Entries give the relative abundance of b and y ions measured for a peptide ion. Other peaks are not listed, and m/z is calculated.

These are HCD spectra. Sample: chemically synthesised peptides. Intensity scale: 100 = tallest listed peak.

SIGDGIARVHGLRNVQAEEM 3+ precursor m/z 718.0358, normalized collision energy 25
150.0583 26 y1
201.1234 23 b2
258.1448 3 b3
279.1009 10 y2
373.1718 3 b4
408.1435 3 y3
430.1932 1 b5
479.1806 3 y4
503.7751 5 b10++
532.2858 1 b11++
543.2773 1 b6
607.2392 2 y5
642.3117 1 y11++
666.8784 1 b13++
723.8998 1 b14++
769.8964 1 y13++
770.4155 1 b8
773.4341 7 b15++
805.4150 7 y14++
837.4633 27 b16++
861.9570 3 y15++
869.4839 1 b9
872.9819 18 b17++
890.4678 16 y16++
937.5032 60 b18++
947.9813 7 y17++
976.4919 100 y18++
1002.0245 44 b19++
1146.5571 2 y10

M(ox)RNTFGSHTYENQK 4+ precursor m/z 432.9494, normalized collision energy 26
147.1128 5 y1
260.1208 7 b4++
275.1714 1 y2
304.1438 2 b2
355.1649 4 y9+++
389.2143 5 y3
404.1878 3 y10+++
418.1867 16 b3
460.2170 17 y7++
503.7331 6 y8++
518.2569 7 y4
519.2344 40 b4
524.7351 1 b9++
527.9183 1 y13+++
532.2438 100 y9++
605.7780 26 y10++
606.2667 19 b10++
656.3018 3 y11++
681.3203 11 y5
782.3679 17 y6
919.4268 2 y7

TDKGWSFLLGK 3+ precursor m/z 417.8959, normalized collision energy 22
147.1128 9 y1
159.1128 2 y3++
204.1343 44 y2
215.6548 15 y4++
217.0819 6 b2
289.1891 19 y5++
294.6425 10 b5++
317.2183 87 y3
332.7050 9 y6++
338.1585 13 b6++
345.1768 2 b3
402.1983 2 b4
411.6927 8 b7++
425.7447 1 y7++
430.3024 100 y4
468.2347 5 b8++
518.3029 19 y9++
524.7767 1 b9++
575.8164 47 y10++
577.3708 38 y5
588.2776 11 b5
664.4028 16 y6
675.3097 29 b6
822.3781 24 b7
850.4822 1 y7
907.5036 4 y8
935.4622 4 b8

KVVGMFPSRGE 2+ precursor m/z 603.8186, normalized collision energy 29
148.0604 2 y1
205.0819 1 y2
228.1707 25 b2
273.1375 1 y5++
327.2391 20 b3
346.6718 1 y6++
361.1830 1 y3
384.2605 4 b4
412.1920 1 y7++
448.2150 2 y4
490.2369 2 y9++
501.7813 3 b9++
515.3010 10 b5
545.2678 44 y5
662.3694 9 b6
692.3362 31 y6
823.3767 12 y7
880.3982 66 y8
979.4666 100 y9
1078.5350 27 y10

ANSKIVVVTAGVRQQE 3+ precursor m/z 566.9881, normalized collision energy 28
148.0604 18 y1
186.0873 5 b2
273.1194 1 b3
276.1190 3 y2
307.1870 1 b6++
330.1772 1 y5++
356.7213 8 b7++
358.6879 4 y6++
394.2065 9 y7++
401.2143 2 b4
404.1776 1 y3
406.2554 7 b8++
444.7303 11 y8++
456.7793 17 b9++
492.2979 1 b10++
494.2645 3 y9++
514.2984 6 b5
520.8086 2 b11++
560.2787 20 y4
613.3668 29 b6
648.3933 7 b13++
659.3471 17 y5
712.4226 75 b14++
712.4352 75 b7
716.3686 100 y6
757.4385 1 y14++
776.4519 9 b15++
787.4057 44 y7
811.5036 28 b8
888.4534 42 y8
912.5513 7 b9
983.5884 1 b10
987.5218 5 y9
1040.6099 4 b11

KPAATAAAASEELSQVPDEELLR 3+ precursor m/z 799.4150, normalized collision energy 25
175.1190 3 y1
288.2030 2 y2
297.1921 1 b3
368.2292 2 b4
401.2871 2 y3
436.2296 27 y7++
469.2769 1 b5
485.2536 2 b11++
485.7638 6 y8++
530.3297 1 y4
540.3140 2 b6
549.7749 9 b12++
593.3091 2 y10++
606.3170 7 b13++
611.3511 2 b7
649.8329 5 b14++
659.3723 5 y5
682.3882 3 b8
713.8622 12 b15++
714.3724 9 y12++
753.4254 3 b9
763.3965 9 b16++
774.3992 4 y6
840.4574 1 b10
871.4520 100 y7
969.5000 2 b11
970.5204 16 y8
1098.5426 13 b12
1185.6110 8 y10
1211.6266 4 b13
1298.6587 4 b14
1426.7173 1 b15
1427.7377 2 y12
1525.7856 4 b16

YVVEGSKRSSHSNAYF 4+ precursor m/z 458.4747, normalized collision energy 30
166.0863 100 y1
263.1390 44 b2
329.1496 5 y2
362.2074 5 b3
439.8897 2 b12+++
477.9040 27 b13+++
491.2500 1 b4
501.5831 10 b14+++
548.2715 1 b5
598.7940 3 y10++
615.8149 5 b11++
659.3309 3 b12++
716.3524 17 b13++
751.8710 32 b14++

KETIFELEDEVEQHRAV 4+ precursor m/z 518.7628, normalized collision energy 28
118.0863 10 y1
189.1234 1 y2
258.1448 9 b2
305.6746 1 y5++
310.1761 2 b5++
345.2245 5 y3
359.1925 3 b3
361.5124 1 y9+++
370.1959 5 y6++
374.6974 5 b6++
404.5266 1 y10+++
419.7301 9 y7++
431.2395 2 b7++
442.2213 16 y11+++
472.2766 49 b4
482.2834 7 y4
484.2514 18 y8++
534.2582 6 y13+++
541.7649 70 y9++
606.2862 100 y10++
610.3420 7 y5
619.3450 27 b5
662.8282 73 y11++
727.3495 26 y12++
739.3846 9 y6
748.3876 46 b6
800.8837 3 y13++
838.4530 4 y7
861.4716 8 b7
967.4955 2 y8

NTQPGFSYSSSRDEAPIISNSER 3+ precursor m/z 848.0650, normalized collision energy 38
175.1190 49 y1
216.0979 20 b2
304.1616 9 y2
344.1565 11 b3
505.2365 10 y4
592.2686 19 y5
705.3526 26 y6
905.9319 17 y16++
915.4894 27 y8
949.4479 15 y17++
986.5266 16 y9
1051.4929 20 y19++
1100.0193 100 y20++
1115.5691 16 y10

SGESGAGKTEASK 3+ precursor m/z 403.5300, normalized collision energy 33
145.0608 57 b2
147.1128 34 y1
234.1448 25 y2
274.1034 26 b3
305.1819 18 y3
360.6980 33 y7++
396.2165 26 y8++
424.7273 45 y9++
468.2433 100 y10++
532.7646 20 y11++
535.2722 44 y5
561.2753 33 y12++
720.3887 44 y7
791.4258 22 y8
935.4792 26 y10

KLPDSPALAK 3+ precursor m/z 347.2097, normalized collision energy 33
147.1128 100 y1
166.1206 2 y3++
218.1499 88 y2
242.1863 33 b2
250.1656 27 y5++
331.2340 45 y3
339.2391 6 b3
402.2711 61 y4
454.2660 31 b4
499.3239 31 y5
541.2980 14 b5
586.3559 3 y6
701.3828 2 y7